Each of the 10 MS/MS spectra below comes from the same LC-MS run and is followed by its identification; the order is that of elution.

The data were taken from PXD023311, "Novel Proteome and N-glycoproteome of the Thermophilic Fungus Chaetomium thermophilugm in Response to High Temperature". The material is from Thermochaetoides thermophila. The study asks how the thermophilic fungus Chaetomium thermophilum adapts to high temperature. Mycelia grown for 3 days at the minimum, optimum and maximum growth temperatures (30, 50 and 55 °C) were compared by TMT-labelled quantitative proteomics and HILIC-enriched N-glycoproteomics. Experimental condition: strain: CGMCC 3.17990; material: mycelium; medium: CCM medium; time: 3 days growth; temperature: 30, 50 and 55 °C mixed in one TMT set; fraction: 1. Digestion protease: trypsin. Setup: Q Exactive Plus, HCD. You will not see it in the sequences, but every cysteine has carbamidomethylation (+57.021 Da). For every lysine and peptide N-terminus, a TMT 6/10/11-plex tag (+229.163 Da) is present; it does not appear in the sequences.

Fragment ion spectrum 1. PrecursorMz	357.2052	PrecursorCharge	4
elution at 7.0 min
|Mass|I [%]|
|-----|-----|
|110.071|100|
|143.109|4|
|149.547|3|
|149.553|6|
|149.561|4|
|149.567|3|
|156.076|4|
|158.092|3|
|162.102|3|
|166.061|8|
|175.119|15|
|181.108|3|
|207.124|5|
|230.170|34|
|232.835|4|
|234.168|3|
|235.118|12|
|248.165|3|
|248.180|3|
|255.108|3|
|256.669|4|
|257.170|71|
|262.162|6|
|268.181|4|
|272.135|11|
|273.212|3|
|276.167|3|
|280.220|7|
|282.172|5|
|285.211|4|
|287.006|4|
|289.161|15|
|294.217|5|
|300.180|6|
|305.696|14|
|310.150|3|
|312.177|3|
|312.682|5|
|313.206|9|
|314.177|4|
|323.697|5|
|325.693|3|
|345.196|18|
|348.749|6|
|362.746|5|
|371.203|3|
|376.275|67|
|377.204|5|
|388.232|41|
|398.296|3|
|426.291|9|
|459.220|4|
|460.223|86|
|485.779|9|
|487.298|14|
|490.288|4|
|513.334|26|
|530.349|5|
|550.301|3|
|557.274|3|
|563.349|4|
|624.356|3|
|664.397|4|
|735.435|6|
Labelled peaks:
175.119	y(1)
289.161	y(2)
388.232	y(3)
487.298	y(4)
624.356	y(5)
312.682	y(5)^2+
377.204	b(1)
490.288	b(2)
314.177	b(3)^2+
158.092	y(1)-NH3
272.135	y(2)-NH3
371.203	y(3)-NH3
426.291	b(2)-CH4SO
563.349	b(3)-CH4SO
664.397	b(4)-CH4SO
735.435	b(5)-CH4SO
310.150	int(HTA)
110.071	immonium H
230.170	intact tag
Interpretation: M(ox)LHTAHVVNR at M+3 (90%)

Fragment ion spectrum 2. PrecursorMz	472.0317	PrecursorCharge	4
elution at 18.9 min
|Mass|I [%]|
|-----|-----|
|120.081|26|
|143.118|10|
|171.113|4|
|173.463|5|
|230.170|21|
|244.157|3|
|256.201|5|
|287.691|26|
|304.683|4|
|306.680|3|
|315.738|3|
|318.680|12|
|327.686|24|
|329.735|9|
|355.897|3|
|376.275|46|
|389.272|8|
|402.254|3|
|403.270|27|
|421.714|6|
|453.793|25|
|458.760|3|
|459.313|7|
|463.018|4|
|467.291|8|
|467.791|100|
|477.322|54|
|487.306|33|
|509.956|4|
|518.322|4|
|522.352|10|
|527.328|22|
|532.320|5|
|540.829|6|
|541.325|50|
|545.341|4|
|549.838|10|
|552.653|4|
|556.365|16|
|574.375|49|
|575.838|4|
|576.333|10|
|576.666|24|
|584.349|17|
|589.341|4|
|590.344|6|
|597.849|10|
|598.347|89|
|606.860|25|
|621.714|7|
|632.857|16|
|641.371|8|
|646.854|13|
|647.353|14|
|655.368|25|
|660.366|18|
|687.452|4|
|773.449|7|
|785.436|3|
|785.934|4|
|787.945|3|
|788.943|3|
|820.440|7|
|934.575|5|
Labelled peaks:
376.275	y(1)
477.322	y(2)
574.375	y(3)
287.691	y(3)^2+
329.735	b(2)^2+
403.270	b(3)^2+
934.575	b(4)
467.791	b(4)^2+
541.325	b(5)^2+
598.347	b(6)^2+
655.368	b(7)^2+
459.313	y(2)-H2O
556.365	y(3)-H2O
785.436	y(5)-NH3
532.320	b(5)-H2O^2+
589.341	b(6)-H2O^2+
646.854	b(7)-NH3^2+
120.081	immonium F
230.170	intact tag
647.353	b(7)-NH3^2+ isotope
Interpretation: KAFEFNNPTK at M+2 (99%)

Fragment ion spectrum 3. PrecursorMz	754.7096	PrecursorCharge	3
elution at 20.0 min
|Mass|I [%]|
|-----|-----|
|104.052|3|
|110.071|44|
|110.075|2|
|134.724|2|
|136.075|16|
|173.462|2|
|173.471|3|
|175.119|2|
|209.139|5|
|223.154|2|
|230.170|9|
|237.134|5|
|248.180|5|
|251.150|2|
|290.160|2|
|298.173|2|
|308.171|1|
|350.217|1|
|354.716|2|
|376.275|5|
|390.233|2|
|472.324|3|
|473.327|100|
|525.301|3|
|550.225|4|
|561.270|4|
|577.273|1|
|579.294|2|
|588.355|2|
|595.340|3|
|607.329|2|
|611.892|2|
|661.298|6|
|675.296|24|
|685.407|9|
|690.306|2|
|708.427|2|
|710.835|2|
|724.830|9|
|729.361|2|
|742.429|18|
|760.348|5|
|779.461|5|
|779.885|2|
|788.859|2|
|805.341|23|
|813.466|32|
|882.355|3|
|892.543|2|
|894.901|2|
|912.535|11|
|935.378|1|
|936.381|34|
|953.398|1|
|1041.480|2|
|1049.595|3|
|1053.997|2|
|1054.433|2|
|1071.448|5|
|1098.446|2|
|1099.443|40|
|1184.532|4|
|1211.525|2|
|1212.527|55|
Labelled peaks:
376.275	y(1)
473.327	y(2)
588.355	y(3)
685.407	y(4)
742.429	y(5)
813.466	y(6)
912.535	y(7)
1049.595	y(8)
525.301	y(8)^2+
561.270	b(3)
805.341	b(5)
936.381	b(6)
1099.443	b(7)
1212.527	b(8)
675.296	b(9)^2+
724.830	b(10)^2+
760.348	b(11)^2+
788.859	b(12)^2+
894.901	b(14)^2+
1071.448	a(7)
1184.532	a(8)
209.139	int(HV-CO)
223.154	int(LH-CO)
237.134	int(HV)
251.150	int(LH)
308.171	int(HVA)
350.217	int(LHV)
104.052	immonium M
110.071	immonium H
136.075	immonium Y
230.170	intact tag
Interpretation: ESDEDMYLHVAGPDPK at M+1 (99%)

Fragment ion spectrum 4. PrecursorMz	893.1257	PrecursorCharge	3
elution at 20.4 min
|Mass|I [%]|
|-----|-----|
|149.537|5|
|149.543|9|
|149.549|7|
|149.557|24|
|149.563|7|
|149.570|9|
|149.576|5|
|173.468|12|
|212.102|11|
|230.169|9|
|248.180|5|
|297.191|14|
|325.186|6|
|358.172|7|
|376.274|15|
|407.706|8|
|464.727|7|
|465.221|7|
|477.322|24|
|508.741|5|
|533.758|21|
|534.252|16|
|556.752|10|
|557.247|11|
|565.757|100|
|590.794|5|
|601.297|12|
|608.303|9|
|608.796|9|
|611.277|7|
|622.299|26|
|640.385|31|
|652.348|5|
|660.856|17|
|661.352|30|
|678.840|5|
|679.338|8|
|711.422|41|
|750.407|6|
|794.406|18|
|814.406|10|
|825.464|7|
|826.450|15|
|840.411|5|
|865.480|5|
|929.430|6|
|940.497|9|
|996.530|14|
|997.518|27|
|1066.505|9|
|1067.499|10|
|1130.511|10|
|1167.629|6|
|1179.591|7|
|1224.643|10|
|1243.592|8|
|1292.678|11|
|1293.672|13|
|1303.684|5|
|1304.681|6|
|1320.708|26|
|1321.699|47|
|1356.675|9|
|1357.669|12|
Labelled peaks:
376.274	y(1)
477.322	y(2)
640.385	y(3)
711.422	y(4)
826.450	y(5)
940.497	y(6)
997.518	y(7)
1167.629	y(9)
1224.643	y(10)
1321.699	y(11)
661.352	y(11)^2+
601.297	b(3)
358.172	b(5)^2+
814.406	b(6)
407.706	b(6)^2+
464.727	b(7)^2+
1130.511	b(9)
565.757	b(9)^2+
1243.592	b(10)
622.299	b(10)^2+
1356.675	b(11)
678.840	b(11)^2+
1303.684	y(11)-H2O
1304.681	y(11)-NH3
652.348	y(11)-H2O^2+
750.407	b(6)-CH4SO
1066.505	b(9)-CH4SO
556.752	b(9)-H2O^2+
557.247	b(9)-NH3^2+
1179.591	b(10)-CH4SO
1292.678	b(11)-CH4SO
212.102	int(PGG)
325.186	int(LPGG)
230.169	intact tag
1067.499	b(9)-CH4SO isotope
1293.672	b(11)-CH4SO isotope
1357.669	b(11) isotope
Interpretation: M(ox)SHGGVNSDILPGGIGNN(deam)AYTK (85%); M(ox)SHGGVNSDILPGGIGN(deam)NAYTK (10%)
Localization is not certain.

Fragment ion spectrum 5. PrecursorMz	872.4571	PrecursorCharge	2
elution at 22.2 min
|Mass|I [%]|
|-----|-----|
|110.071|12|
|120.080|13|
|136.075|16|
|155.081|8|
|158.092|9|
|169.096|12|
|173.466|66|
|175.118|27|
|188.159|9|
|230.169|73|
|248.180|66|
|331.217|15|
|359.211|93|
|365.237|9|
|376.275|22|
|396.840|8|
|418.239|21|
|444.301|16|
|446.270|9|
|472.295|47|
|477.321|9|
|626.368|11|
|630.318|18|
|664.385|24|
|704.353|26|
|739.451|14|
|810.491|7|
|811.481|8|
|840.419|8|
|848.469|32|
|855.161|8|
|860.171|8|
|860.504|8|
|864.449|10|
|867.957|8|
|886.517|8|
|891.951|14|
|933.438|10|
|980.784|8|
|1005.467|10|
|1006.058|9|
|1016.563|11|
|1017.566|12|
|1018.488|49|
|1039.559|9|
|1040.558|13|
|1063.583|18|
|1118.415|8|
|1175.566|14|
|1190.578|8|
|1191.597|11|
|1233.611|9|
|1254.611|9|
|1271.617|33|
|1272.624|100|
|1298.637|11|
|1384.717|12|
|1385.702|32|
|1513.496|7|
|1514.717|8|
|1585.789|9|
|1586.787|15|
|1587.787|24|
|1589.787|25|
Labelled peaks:
175.118	y(1)
446.270	y(4)
704.353	y(6)
1271.617	y(12)
359.211	b(1)
472.295	b(2)
626.368	b(4)
739.451	b(5)
810.491	b(6)
1039.559	b(8)
158.092	y(1)-NH3
331.217	a(1)
444.301	a(2)
230.169	intact tag
1040.558	b(8) isotope
1272.624	y(12) isotope
Interpretation: ELPGIANDEELSAR at M+1 (99%)

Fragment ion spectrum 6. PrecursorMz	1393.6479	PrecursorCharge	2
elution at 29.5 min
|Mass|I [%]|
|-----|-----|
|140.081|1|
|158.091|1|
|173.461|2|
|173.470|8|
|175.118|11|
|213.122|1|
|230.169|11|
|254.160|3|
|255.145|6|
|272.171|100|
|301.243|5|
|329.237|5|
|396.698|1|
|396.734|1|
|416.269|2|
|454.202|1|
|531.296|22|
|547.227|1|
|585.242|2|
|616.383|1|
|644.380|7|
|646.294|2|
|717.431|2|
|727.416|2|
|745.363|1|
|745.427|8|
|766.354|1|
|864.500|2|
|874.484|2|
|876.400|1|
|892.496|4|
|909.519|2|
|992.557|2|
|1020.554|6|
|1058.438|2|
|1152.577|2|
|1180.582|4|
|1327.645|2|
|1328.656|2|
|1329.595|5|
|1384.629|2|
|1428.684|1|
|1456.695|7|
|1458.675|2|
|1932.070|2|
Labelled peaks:
175.118	y(1)
272.171	y(2)
547.227	y(4)
646.294	y(5)
745.363	y(6)
876.400	y(7)
1329.595	y(11)
329.237	b(1)
416.269	b(2)
531.296	b(3)
644.380	b(4)
745.427	b(5)
892.496	b(6)
1020.554	b(7)
1180.582	b(8)
1327.645	b(9)
1456.695	b(10)
158.091	y(1)-NH3
254.160	y(2)-H2O
255.145	y(2)-NH3
727.416	b(5)-H2O
874.484	b(6)-H2O
301.243	a(1)
616.383	a(4)
717.431	a(5)
864.500	a(6)
992.557	a(7)
1384.629	parent-NH3^2+
454.202	int(PNNQ)
585.242	int(PNNQM)
230.169	intact tag
1328.656	b(9) isotope
Interpretation: VSDLTFQCFEPNNQMVVCDPR at M+1 (99%)

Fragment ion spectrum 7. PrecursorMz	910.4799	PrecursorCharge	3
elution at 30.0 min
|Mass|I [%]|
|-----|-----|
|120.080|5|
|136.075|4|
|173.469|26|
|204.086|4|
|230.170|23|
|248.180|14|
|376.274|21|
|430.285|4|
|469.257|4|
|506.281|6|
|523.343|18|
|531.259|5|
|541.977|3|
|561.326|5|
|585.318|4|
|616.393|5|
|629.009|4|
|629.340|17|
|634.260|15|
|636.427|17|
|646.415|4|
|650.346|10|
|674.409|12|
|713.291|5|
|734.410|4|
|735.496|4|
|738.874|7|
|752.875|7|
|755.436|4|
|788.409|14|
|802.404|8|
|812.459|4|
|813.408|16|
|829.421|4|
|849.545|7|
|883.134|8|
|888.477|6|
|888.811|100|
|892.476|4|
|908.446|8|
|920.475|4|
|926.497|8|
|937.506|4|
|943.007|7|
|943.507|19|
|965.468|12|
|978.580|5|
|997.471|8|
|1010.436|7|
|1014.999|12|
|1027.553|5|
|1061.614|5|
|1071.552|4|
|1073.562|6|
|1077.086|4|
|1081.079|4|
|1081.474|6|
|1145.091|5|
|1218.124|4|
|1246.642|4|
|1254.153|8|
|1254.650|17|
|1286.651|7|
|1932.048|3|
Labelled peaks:
376.274	y(1)
523.343	y(2)
636.427	y(3)
735.496	y(4)
849.545	y(5)
978.580	y(6)
506.281	b(2)
937.506	b(5)
469.257	b(5)^2+
1254.650	b(8)
752.875	b(10)^2+
802.404	b(11)^2+
997.471	b(14)^2+
1061.614	y(7)-CH4SO
920.475	b(5)-NH3
888.811	parent-CH4SO^3+
120.080	immonium F
136.075	immonium Y
230.170	intact tag
Interpretation: FEFQRPYGSYVM(ox)ENVLFK at M+1 (99%)

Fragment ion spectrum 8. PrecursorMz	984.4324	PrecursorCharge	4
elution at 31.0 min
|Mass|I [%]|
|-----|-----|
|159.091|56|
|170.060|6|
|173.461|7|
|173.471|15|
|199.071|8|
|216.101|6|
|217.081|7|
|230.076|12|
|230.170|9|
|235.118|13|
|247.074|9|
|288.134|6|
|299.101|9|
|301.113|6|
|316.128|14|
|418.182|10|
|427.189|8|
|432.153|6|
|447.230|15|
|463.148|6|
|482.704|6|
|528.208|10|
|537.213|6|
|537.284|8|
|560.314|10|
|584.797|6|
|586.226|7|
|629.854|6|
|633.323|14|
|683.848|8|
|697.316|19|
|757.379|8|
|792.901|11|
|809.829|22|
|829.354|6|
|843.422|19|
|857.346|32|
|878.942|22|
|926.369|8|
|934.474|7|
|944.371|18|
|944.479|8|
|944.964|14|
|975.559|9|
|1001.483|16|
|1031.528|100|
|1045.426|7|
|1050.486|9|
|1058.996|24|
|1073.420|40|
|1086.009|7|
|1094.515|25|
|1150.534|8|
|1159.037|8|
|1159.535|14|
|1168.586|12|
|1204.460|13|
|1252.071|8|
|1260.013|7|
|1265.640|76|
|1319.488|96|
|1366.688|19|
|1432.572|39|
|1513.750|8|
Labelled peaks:
447.230	y(4)
560.314	y(5)
934.474	y(8)
1031.528	y(9)
1168.586	y(10)
584.797	y(10)^2+
1265.640	y(11)
633.323	y(11)^2+
1366.688	y(12)
683.848	y(12)^2+
1513.750	y(13)
757.379	y(13)^2+
792.901	y(14)^2+
843.422	y(15)^2+
878.942	y(16)^2+
1001.483	y(18)^2+
1058.996	y(19)^2+
1094.515	y(20)^2+
1159.037	y(21)^2+
1252.071	y(22)^2+
537.284	b(3)
697.316	b(4)
857.346	b(5)
944.371	b(6)
1073.420	b(7)
1204.460	b(8)
1319.488	b(9)
1432.572	b(10)
1050.486	y(19)-NH3^2+
1086.009	y(20)-NH3^2+
926.369	b(6)-H2O
829.354	a(5)
1045.426	a(7)
199.071	int(SE-H2O)
217.081	int(SE)
230.076	int(N(deam)N)
235.118	int(PH)
247.074	int(MD)
288.134	int(WE-CO)
301.113	int(AN(deam)N)
316.128	int(WE)
432.153	int(AN(deam)NM)
463.148	int(SEMD)
159.091	immonium W
230.170	intact tag
1159.535	y(21)^2+ isotope
Interpretation: YGSCCSEMDIWEAN(deam)NMATAFTPHPCTIIGQSR (85%); YGSCCSEMDIWEANN(deam)MATAFTPHPCTIIGQSR (5%)

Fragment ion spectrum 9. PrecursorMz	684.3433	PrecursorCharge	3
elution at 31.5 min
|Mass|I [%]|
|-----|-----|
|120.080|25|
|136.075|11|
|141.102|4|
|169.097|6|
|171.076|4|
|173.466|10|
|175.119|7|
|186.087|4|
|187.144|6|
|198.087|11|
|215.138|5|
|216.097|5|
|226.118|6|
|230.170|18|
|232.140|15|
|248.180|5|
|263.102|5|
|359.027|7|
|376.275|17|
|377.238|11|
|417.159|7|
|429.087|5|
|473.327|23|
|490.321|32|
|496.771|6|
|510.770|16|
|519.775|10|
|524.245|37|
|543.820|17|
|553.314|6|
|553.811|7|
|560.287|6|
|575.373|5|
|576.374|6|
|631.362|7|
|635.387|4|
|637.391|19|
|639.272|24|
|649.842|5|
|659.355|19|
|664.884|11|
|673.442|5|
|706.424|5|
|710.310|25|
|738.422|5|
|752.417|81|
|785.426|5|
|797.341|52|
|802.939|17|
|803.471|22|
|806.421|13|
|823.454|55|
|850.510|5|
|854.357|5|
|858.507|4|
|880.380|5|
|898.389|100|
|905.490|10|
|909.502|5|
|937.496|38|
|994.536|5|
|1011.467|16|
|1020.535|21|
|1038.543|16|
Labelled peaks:
175.119	y(1)
232.140	y(2)
524.245	y(4)
639.272	y(5)
710.310	y(6)
797.341	y(7)
898.389	y(8)
1011.467	y(9)
377.238	b(1)
490.321	b(2)
637.391	b(3)
752.417	b(4)
823.454	b(5)
937.496	b(6)
1038.543	b(7)
880.380	y(8)-H2O
1020.535	b(7)-H2O
909.502	a(6)
186.087	int(AN)
187.144	int(TL-CO)
198.087	int(NT-H2O)
215.138	int(TL)
216.097	int(NT)
263.102	int(FD)
120.080	immonium F
136.075	immonium Y
230.170	intact tag
Interpretation: FIFDANTLTSADYEGR at M+2 (99%)

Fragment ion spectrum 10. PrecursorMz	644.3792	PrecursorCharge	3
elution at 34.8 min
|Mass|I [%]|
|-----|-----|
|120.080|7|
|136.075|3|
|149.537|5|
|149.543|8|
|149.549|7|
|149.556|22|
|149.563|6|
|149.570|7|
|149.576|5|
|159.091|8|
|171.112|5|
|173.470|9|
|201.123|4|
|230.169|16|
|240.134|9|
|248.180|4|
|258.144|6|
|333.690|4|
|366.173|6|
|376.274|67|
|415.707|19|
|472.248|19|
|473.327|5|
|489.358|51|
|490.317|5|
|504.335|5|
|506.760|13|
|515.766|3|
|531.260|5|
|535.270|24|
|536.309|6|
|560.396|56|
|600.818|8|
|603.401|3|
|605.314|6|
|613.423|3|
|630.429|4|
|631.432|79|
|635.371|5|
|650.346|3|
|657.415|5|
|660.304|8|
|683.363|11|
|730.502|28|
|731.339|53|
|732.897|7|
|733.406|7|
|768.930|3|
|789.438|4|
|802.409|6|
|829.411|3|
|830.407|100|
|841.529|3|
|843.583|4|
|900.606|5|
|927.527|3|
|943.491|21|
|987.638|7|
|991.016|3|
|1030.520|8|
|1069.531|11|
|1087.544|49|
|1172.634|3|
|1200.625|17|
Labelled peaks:
376.274	y(1)
489.358	y(2)
560.396	y(3)
631.432	y(4)
730.502	y(5)
843.583	y(6)
900.606	y(7)
987.638	y(8)
531.260	b(3)
660.304	b(4)
731.339	b(5)
830.407	b(6)
943.491	b(7)
1030.520	b(8)
1087.544	b(9)
1200.625	b(10)
613.423	y(4)-H2O
1069.531	b(9)-H2O
802.409	a(6)
1172.634	a(10)
171.112	int(AV)
201.123	int(IS)
240.134	int(ISG-H2O)
258.144	int(ISG)
230.169	intact tag
Interpretation: EGDEAVISGLVAALK at M+1 (99%)